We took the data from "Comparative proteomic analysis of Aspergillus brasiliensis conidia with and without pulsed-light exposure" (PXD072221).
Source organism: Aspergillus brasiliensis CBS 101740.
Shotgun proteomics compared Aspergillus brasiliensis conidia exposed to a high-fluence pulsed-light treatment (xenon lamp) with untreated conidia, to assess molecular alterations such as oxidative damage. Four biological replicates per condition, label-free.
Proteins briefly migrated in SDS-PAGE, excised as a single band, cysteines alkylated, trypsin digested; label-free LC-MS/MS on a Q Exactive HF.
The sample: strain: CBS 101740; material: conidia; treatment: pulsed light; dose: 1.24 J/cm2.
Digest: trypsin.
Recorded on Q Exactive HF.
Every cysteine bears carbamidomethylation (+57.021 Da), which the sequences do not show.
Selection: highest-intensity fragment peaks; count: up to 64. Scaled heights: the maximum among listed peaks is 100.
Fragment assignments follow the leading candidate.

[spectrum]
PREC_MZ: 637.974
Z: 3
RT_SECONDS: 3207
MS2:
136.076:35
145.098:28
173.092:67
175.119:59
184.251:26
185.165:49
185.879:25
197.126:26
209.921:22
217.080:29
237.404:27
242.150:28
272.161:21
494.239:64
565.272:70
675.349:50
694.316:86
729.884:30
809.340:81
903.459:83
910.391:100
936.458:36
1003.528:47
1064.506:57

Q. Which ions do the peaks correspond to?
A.
- 175.119: y1 +R
- 494.239: y4 +GFD
- 565.272: y5 +A
- 694.316: y6 +E
- 809.340: y7 +D
- 910.391: y8 +T
- 675.349: b6
- 903.459: b8 +LD
- 217.080: int(TD)
- 242.150: int(QL)

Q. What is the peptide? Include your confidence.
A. KAEFAQLDVTDEAGFDR (prob. 99%)

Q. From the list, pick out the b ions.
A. b6 and b8.